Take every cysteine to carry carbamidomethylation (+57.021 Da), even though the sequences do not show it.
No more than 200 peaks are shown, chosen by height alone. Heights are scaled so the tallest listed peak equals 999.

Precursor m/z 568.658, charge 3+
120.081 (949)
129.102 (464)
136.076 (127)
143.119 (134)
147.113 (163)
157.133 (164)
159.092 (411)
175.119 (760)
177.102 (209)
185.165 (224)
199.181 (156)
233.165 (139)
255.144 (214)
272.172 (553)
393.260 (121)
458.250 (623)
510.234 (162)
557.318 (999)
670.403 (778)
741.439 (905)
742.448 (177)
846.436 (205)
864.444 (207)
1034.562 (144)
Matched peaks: W immonium (159.09); y(1) (175.12); a(2) (185.17); y(2)-NH3 (255.14); y(2) (272.17); y(3) (458.25); y(4) (557.32); y(5) (670.40); y(6) (741.44); y(6)+i (742.45); b(11) (1034.56)
Proposed peptides:
1) VLAHGPTSTVALVWPR, 90%
Modifications: none
Formula: C79H126N22O20
Calculated mass: 1702.9519 Da
Measured neutral mass: 1702.952 Da

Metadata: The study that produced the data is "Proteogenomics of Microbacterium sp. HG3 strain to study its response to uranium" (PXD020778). The origin of the sample is Microbacterium sp. The peptides result from digestion with trypsin. Which instrument? Q Exactive HF.